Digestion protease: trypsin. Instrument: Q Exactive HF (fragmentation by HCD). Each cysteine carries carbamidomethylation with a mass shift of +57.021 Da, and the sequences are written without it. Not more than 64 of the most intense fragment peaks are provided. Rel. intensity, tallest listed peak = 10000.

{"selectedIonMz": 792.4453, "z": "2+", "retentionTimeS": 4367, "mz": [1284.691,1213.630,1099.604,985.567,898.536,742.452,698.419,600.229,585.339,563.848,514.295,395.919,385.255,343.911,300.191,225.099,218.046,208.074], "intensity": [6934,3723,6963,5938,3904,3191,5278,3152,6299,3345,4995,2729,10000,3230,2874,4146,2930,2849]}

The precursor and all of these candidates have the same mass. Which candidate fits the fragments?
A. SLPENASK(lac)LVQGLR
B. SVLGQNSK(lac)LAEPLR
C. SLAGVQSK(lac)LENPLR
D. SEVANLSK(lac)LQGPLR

B

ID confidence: highly likely, 90%
Explained peaks: 385.255 (y3), 514.295 (y4), 585.339 (y5), 698.419 (y6), 898.536 (y7), 985.567 (y8), 1099.604 (y9), 1284.691 (y11), 300.191 (b3)